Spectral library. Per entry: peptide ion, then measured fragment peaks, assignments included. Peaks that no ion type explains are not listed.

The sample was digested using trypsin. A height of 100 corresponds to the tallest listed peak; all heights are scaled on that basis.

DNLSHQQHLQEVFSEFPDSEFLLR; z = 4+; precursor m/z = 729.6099
84.043 <11> (imm(E-18))
175.115 <18> (y1)
217.080 <22> (int SE)
230.073 <43> (b2)
258.105 <13> (int QE)
271.172 <14> (y2-17)
288.203 <16> (y2)
364.150 <19> (int FSE)
401.289 <14> (y3)
429.164 <9> (int PDSE)
539.263 <11> (a5)
548.356 <43> (y4)
567.247 <12> (b5)
576.241 <13> (int PDSEF)
601.298 <18> (b10^2)
665.813 <33> (b11^2)
695.321 <18> (b6)
764.438 <92> (y6)
823.385 <33> (b7)
861.464 <12> (y7-18)
879.471 <68> (y7)
958.523 <9> (y8-18)
960.431 <11> (b8)
976.526 <100> (y8)
1073.542 <13> (b9)
Estimated confidence: very high, 99%

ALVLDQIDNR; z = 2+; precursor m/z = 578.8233
86.096 <57> (imm(L/I))
157.132 <71> (a2)
175.119 <37> (y1)
185.126 <90> (b2)
185.162 <34> (int LV-28)
213.156 <11> (int LV)
229.116 <10> (int LD)
244.089 <23> (int DQ)
272.131 <35> (y2-17)
284.193 <21> (b3)
289.162 <100> (y2)
357.180 <23> (int LDQ)
387.161 <9> (y3-17)
404.188 <13> (y3)
517.275 <17> (y4)
627.328 <13> (y5-18)
628.313 <11> (y5-17)
645.336 <57> (y5)
742.357 <8> (y6-18)
743.336 <11> (y6-17)
760.368 <81> (y6)
856.428 <8> (y7-17)
873.452 <66> (y7)
972.528 <27> (y8)
Estimated confidence: very high, 99%

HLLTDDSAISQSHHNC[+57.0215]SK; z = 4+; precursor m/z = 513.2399
84.084 <21> (imm(K-17))
86.098 <100> (imm(L/I))
110.072 <73> (imm(H))
130.089 <21> (y1-17)
223.155 <85> (a2)
251.149 <99> (b2)
252.107 <42> (int HN)
275.128 <21> (int HH)
346.221 <78> (b3-18)
364.236 <21> (b3)
412.146 <16> (int HNC[+57.0215])
445.195 <16> (int LTDD)
447.289 <16> (b4-18)
508.229 <47> (y4)
542.732 <42> (y9^2)
562.312 <21> (b5-18)
580.304 <28> (b5)
645.285 <63> (y5)
677.324 <16> (b6-18)
695.354 <26> (b6)
703.348 <10> (b13^2)
764.352 <26> (b7-18)
782.327 <21> (y6)
782.391 <16> (b7)
835.380 <21> (b8-18)
1084.449 <21> (y9)
Estimated confidence: very high, 99%